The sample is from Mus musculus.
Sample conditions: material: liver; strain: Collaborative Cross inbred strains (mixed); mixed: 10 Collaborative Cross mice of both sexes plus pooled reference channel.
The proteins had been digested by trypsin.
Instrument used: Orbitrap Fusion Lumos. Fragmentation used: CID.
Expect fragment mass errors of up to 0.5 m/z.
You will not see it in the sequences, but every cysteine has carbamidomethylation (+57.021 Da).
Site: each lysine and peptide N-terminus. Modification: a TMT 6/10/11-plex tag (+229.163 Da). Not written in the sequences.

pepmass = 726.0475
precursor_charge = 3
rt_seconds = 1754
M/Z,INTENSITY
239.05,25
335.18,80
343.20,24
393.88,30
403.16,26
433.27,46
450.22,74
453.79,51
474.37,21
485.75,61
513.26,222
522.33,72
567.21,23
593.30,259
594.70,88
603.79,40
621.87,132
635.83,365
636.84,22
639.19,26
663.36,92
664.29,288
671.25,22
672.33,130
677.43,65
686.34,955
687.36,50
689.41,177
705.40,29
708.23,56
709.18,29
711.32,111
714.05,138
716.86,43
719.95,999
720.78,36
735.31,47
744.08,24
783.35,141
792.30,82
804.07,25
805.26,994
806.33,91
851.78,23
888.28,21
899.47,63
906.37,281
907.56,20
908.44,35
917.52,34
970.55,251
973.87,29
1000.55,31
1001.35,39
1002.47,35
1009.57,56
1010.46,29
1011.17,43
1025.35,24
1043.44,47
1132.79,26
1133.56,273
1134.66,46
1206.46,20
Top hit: LMSQPLAYHTPDCGK
Chance of being right: 99%
Modified residues: only the fixed ones | Chemical formula: C90[13C]8H156N22[15N]2O27S2 | Calculated monoisotopic mass: 2175.1222 Da | Precursor error: -0.7 ppm | Matched intensity: 78% | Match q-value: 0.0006 | From protein: Betaine--homocysteine S-methyltransferase 1 (Bhmt, O35490) | Residues: 244-258 | Measured neutral mass: 2175.121 Da | Peptide ends: one end was not made by the enzyme | Residues whose order the peaks leave open: S3-Q4, P5-L6, G14-K15
Marked peaks: 719.95 -> precursor-H2O+++ | 805.26 -> y5 | 686.34 -> b10++ | 635.83 -> b9++ | 906.37 -> y6 | 1133.56 -> b8 | 593.30 -> y3 | 970.55 -> b7 | 513.26 -> y7-H2O++ | 689.41 -> b4 | 783.35 -> b12-H2O++ | 672.33 -> b4-NH3 | 806.33 -> y5 isotope | 594.70 -> y8-H2O++ | 792.30 -> b12++ | 522.33 -> y7++ | 899.47 -> b6 | 485.75 -> b7++ | 708.23 -> y4 | 453.79 -> y6++ | 1043.44 -> y7 | 433.27 -> y2 | 1134.66 -> b8 isotope | 603.79 -> y8++ | 908.44 -> y14-H2O++ | 917.52 -> y14++ | 709.18 -> y4 isotope | 639.19 -> y9++ | 343.20 -> b1 | 851.78 -> y13++ | 474.37 -> b2 | 907.56 -> y6 isotope | 1206.46 -> y8